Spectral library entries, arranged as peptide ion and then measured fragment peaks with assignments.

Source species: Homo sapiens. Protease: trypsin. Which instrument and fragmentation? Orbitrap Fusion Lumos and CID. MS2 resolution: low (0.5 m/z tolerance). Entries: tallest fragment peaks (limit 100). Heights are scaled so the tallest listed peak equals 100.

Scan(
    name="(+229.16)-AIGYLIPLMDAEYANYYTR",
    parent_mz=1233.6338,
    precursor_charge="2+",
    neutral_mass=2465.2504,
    m_z=np.array([386.23, 414.26, 471.44, 472.29, 606.42, 607.35, 634.41, 635.40, 719.46, 720.55, 747.47, 748.45, 787.47, 788.57, 832.59, 833.60, 859.50, 860.56, 861.54, 862.50, 911.17, 950.40, 951.38, 997.29, 1005.49, 1051.02, 1061.55, 1065.95, 1070.82, 1071.65, 1079.35, 1101.71, 1118.27, 1133.46, 1146.54, 1150.53, 1151.54, 1152.77, 1158.10, 1163.51, 1169.18, 1170.92, 1176.68, 1183.06, 1185.46, 1186.06, 1189.20, 1190.29, 1195.90, 1201.45, 1202.73, 1206.13, 1212.19, 1215.58, 1216.61, 1255.32, 1265.53, 1266.47, 1267.55, 1301.43, 1303.90, 1315.24, 1316.62, 1317.78, 1322.51, 1329.01, 1342.81, 1396.59, 1397.56, 1408.50, 1416.68, 1417.78, 1437.23, 1450.65, 1472.76, 1509.73, 1510.67, 1513.72, 1517.70, 1518.87, 1527.07, 1588.68, 1589.62, 1590.61, 1593.97, 1606.70, 1607.67, 1608.56, 1609.46, 1610.38, 1621.65, 1680.86, 1719.80, 1720.78, 1721.92, 1832.76, 1833.81, 1835.93, 1865.81, 1996.84]),
    int=np.array([1, 6, 9, 2, 11, 3, 28, 9, 5, 2, 37, 23, 2, 2, 4, 3, 2, 52, 26, 4, 1, 10, 3, 1, 1, 1, 2, 2, 3, 3, 2, 2, 5, 2, 2, 20, 21, 2, 1, 2, 2, 1, 2, 2, 2, 1, 2, 2, 3, 2, 7, 3, 3, 2, 1, 1, 5, 5, 1, 2, 2, 2, 8, 9, 1, 2, 1, 4, 6, 2, 2, 2, 1, 2, 2, 1, 2, 2, 3, 1, 1, 1, 4, 2, 1, 42, 100, 21, 7, 2, 1, 2, 6, 15, 2, 2, 7, 2, 2, 3]),
    label=["", "b2", "b3", "b3 isotope", "a4", "", "b4", "b4 isotope", "a5", "", "b5", "b5 isotope", "", "", "a6", "", "", "b6", "b6 isotope", "", "", "y7", "y7 isotope", "", "", "", "", "", "b8", "b8 isotope", "", "", "", "", "", "y9", "", "", "", "", "", "", "", "", "", "", "", "", "", "", "", "", "", "", "", "", "y10", "y10 isotope", "", "", "", "", "b10", "", "", "", "", "y11", "", "", "", "", "", "", "", "", "", "", "", "", "", "", "y13-NH3", "y13-NH3 isotope", "", "y13", "", "", "", "", "", "", "y14", "", "", "y15", "", "", "", ""]
)
Certainty: 0.99

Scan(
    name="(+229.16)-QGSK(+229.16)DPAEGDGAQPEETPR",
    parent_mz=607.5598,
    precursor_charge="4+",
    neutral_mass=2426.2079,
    m_z=np.array([257.21, 272.21, 302.14, 313.00, 355.60, 358.37, 364.88, 365.66, 386.35, 411.22, 412.10, 419.59, 420.40, 424.50, 429.10, 436.52, 442.80, 447.06, 475.76, 481.01, 482.59, 487.87, 488.79, 490.10, 501.20, 509.41, 516.79, 518.78, 524.77, 525.80, 541.28, 542.35, 542.96, 543.85, 550.14, 554.75, 555.80, 560.13, 561.30, 565.42, 567.43, 568.82, 570.89, 571.92, 572.83, 575.64, 584.50, 585.52, 586.63, 592.23, 593.28, 595.40, 596.46, 598.64, 599.32, 615.20, 623.71, 627.34, 636.50, 637.11, 643.12, 658.35, 667.38, 699.99, 708.35, 709.96, 719.10, 722.50, 723.47, 725.91, 727.21, 728.41, 729.40, 730.35, 737.02, 744.79, 751.11, 754.38, 778.09, 786.61, 787.67, 789.35, 791.74, 802.38, 810.42, 832.33, 841.66, 847.39, 850.73, 851.49, 856.30, 857.32, 872.88, 881.29, 891.86, 965.63, 974.55, 984.57, 1057.50, 1074.47]),
    int=np.array([3, 5, 4, 4, 4, 4, 61, 12, 3, 5, 5, 3, 5, 8, 11, 3, 5, 8, 5, 3, 4, 30, 5, 5, 16, 12, 3, 26, 94, 11, 6, 4, 3, 4, 5, 3, 3, 3, 23, 5, 52, 5, 4, 39, 7, 15, 3, 4, 14, 12, 10, 5, 10, 14, 28, 3, 3, 3, 57, 3, 6, 15, 4, 5, 5, 3, 9, 28, 4, 6, 5, 100, 47, 4, 8, 3, 41, 9, 8, 37, 5, 5, 7, 4, 5, 5, 13, 6, 97, 10, 10, 6, 5, 3, 5, 3, 4, 7, 3, 5]),
    label=["", "y2", "", "", "", "b1", "y6^2+", "", "", "", "", "", "", "", "", "", "", "", "", "", "", "b5^2+", "", "", "", "", "", "", "", "", "", "", "", "", "", "", "", "", "", "", "", "", "", "b7^2+", "", "", "", "", "", "", "", "", "", "", "", "", "", "", "b8^2+", "", "", "", "", "", "", "", "", "b10^2+", "", "", "", "y6", "y6 isotope", "", "", "", "b11^2+", "", "", "b12^2+", "", "", "", "", "", "", "b13-H2O^2+ or b4-H2O", "", "b13^2+", "", "y7", "y7 isotope", "", "", "", "", "b5", "y9", "", ""]
)
Certainty: 0.98

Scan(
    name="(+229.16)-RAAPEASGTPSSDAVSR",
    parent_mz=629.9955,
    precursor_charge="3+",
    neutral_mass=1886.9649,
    m_z=np.array([245.13, 304.23, 305.18, 313.29, 361.17, 363.74, 377.82, 387.17, 391.82, 399.27, 400.83, 409.79, 413.28, 414.41, 432.25, 433.15, 442.73, 447.94, 451.20, 456.83, 460.27, 471.34, 476.27, 480.01, 485.42, 500.34, 511.30, 513.04, 513.88, 517.97, 521.90, 523.14, 526.92, 528.33, 535.28, 535.91, 547.26, 562.39, 575.40, 576.29, 596.91, 597.90, 599.48, 605.50, 608.40, 609.34, 612.14, 613.98, 615.38, 616.03, 618.18, 619.08, 619.91, 620.98, 624.13, 634.35, 662.35, 680.58, 703.37, 706.96, 719.96, 721.37, 722.45, 728.93, 730.31, 731.35, 737.46, 754.53, 755.59, 764.49, 800.36, 808.49, 814.05, 818.43, 819.49, 825.50, 848.36, 857.47, 865.74, 866.57, 867.59, 890.51, 891.39, 895.51, 912.52, 919.46, 954.40, 955.45, 958.54, 969.63, 970.55, 976.51, 1026.64, 1042.65, 1052.59, 1053.60, 1063.56, 1070.63, 1071.68, 1134.55]),
    int=np.array([2, 6, 2, 2, 2, 4, 18, 2, 2, 2, 3, 25, 6, 2, 31, 2, 3, 3, 2, 10, 4, 2, 3, 2, 21, 2, 3, 9, 28, 1, 29, 4, 20, 3, 3, 79, 5, 2, 3, 2, 11, 43, 2, 4, 3, 2, 4, 3, 13, 5, 13, 2, 2, 4, 47, 5, 2, 2, 2, 2, 8, 16, 2, 56, 1, 2, 3, 6, 2, 9, 5, 3, 9, 100, 15, 7, 2, 6, 5, 5, 3, 1, 3, 1, 4, 5, 2, 6, 1, 8, 2, 8, 4, 3, 4, 3, 5, 18, 3, 6]),
    label=["", "", "", "", "", "", "b5^2+", "", "", "", "", "y8^2+", "", "", "y4", "y4 isotope", "", "", "", "b7^2+", "y9^2+", "", "", "", "b8^2+", "a3", "b3-NH3", "", "", "", "", "", "b9-H2O^2+", "b3", "", "b9^2+", "y5", "", "", "", "", "", "", "", "b4-NH3", "", "", "", "", "", "", "", "", "", "p-H2O^3+", "y6", "", "", "", "", "", "y7", "y7 isotope", "b13^2+", "", "", "b5-NH3", "b5", "b5 isotope", "b14^2+", "", "b6-NH3", "b15^2+", "y8", "y8 isotope", "b6", "", "b16^2+", "", "", "", "", "", "", "b7", "y9", "", "", "", "b8", "b8 isotope", "y10", "", "", "b9-H2O", "", "y11", "b9", "b9 isotope", "y12"]
)
Certainty: 0.99

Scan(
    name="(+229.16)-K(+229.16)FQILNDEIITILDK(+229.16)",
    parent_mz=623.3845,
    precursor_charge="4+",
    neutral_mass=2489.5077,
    m_z=np.array([197.15, 230.13, 254.08, 255.05, 294.19, 359.31, 376.27, 377.28, 386.27, 401.24, 402.23, 409.77, 423.05, 455.33, 457.13, 469.15, 473.45, 483.24, 487.97, 491.30, 492.22, 493.26, 496.77, 509.52, 510.40, 516.27, 519.32, 520.87, 524.59, 525.37, 542.54, 545.29, 558.33, 559.19, 567.36, 570.23, 572.88, 573.99, 574.86, 579.32, 580.19, 583.28, 584.94, 586.26, 587.58, 590.84, 592.21, 592.84, 595.21, 596.19, 600.48, 601.68, 602.43, 603.49, 604.43, 605.44, 606.33, 607.26, 608.68, 611.77, 614.64, 629.92, 634.35, 659.30, 667.62, 682.43, 701.50, 705.78, 707.95, 717.50, 724.09, 725.00, 745.32, 746.55, 752.47, 771.70, 780.67, 781.71, 818.62, 829.41, 832.62, 837.18, 838.01, 840.48, 844.48, 845.45, 846.51, 878.73, 879.53, 880.46, 887.80, 888.74, 944.24, 991.58, 992.53, 993.55, 1037.48, 1048.67, 1049.53, 1050.55]),
    int=np.array([4, 3, 12, 3, 2, 2, 10, 4, 19, 13, 9, 3, 4, 22, 3, 3, 4, 4, 4, 49, 12, 3, 9, 2, 2, 3, 6, 6, 4, 12, 3, 2, 8, 7, 9, 2, 3, 4, 2, 3, 5, 6, 9, 100, 6, 3, 22, 6, 4, 3, 3, 7, 30, 6, 44, 17, 3, 3, 2, 5, 15, 21, 11, 2, 83, 8, 6, 4, 11, 3, 25, 5, 2, 4, 4, 3, 47, 7, 4, 2, 2, 13, 3, 4, 20, 32, 7, 60, 10, 4, 15, 3, 5, 10, 33, 7, 3, 2, 10, 3]),
    label=["", "", "", "", "", "", "y1", "y1 isotope", "", "", "", "", "", "", "", "", "", "", "", "y2", "y2 isotope", "", "", "", "", "", "", "", "", "", "", "", "", "", "", "", "", "", "", "", "", "", "", "", "", "", "", "", "", "", "", "", "", "", "y3", "y3 isotope", "", "", "", "", "", "", "", "", "", "", "", "", "", "", "b8^2+", "", "", "", "", "", "b9^2+", "", "y5", "", "", "b10^2+", "", "", "b3-H2O", "b3-NH3", "b3-NH3 isotope", "b11-H2O^2+ or y13^2+", "", "", "b11^2+", "", "", "b13-H2O^2+", "", "", "", "", "", ""]
)
Certainty: 0.99